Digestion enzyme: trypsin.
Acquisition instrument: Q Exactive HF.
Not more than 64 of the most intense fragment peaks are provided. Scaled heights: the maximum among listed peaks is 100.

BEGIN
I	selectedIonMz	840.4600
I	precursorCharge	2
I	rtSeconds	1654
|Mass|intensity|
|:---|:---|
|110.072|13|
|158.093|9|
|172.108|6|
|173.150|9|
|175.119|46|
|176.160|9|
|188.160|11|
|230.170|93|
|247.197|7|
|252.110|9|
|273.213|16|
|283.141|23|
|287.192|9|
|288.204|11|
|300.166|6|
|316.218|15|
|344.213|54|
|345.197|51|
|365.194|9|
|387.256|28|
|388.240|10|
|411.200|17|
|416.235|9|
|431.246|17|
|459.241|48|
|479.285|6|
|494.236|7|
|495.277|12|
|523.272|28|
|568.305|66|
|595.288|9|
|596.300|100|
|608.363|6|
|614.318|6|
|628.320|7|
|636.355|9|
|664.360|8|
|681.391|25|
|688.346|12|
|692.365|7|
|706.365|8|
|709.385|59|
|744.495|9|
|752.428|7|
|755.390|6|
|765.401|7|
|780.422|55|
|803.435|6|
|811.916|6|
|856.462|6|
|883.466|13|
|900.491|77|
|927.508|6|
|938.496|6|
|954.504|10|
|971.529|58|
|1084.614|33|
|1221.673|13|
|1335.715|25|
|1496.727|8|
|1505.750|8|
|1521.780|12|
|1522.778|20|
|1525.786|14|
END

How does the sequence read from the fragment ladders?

The precursor at m/z 840.4600, charge 2+, has a neutral mass of 1678.905 Da.

The y ions, taken from the C-terminus, build up from water plus a proton (19.018):
y1 175.119: +156.101 = R
y2 288.204: +113.085 = L/I
y? 803.435: +515.231 = a stretch that the mass alone does not identify
y? 900.491: +97.056 = P
y? 971.529: +71.038 = A
y? 1084.614: +113.085 = L/I
y? 1221.673: +137.059 = H
y? 1335.715: +114.042 = N
From the final y ion to the whole peptide (MH+): 344.20 = D with the terminal +229.16

The b ions, taken from the N-terminus, build up from a proton (1.007):
b1 345.197: +344.190 = D with the terminal +229.16
b2 459.241: +114.044 = N
b3 596.300: +137.059 = H
b4 709.385: +113.085 = L/I
b5 780.422: +71.037 = A

Reading, N- to C-terminus: (+229.16)-DNHLAP[515.231 Da]LR (unresolved stretches are given as masses). L is written for L/I.

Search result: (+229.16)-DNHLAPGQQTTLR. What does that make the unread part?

515.231 Da is GQQTT, whose residues add up to 515.234.
Calculated mass 1678.895 Da; observed 1678.905 Da.

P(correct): 0.99
Peak labels: 175.119 [y1+] | 288.204 [y2+] | 803.435 [y7+] | 900.491 [y8+] | 971.529 [y9+] | 1084.614 [y10+] | 1221.673 [y11+] | 1335.715 [y12+] | 345.197 [b1+] | 459.241 [b2+] | 596.300 [b3+] | 709.385 [b4+] | 780.422 [b5+] | 158.093 [y1-NH3+] | 883.466 [y8-NH3+] | 954.504 [y9-NH3+] | 523.272 [b8-NH3++] | 688.346 [b11-NH3++] | 431.246 [a2+] | 568.305 [a3+] | 681.391 [a4+] | 752.428 [a5+] | 252.110 [NH internal] | 283.141 [PGQ internal] | 365.194 [NHL internal] | 411.200 [PGQQ internal] | 110.072 [imm(H)] | 230.170 [tag ion]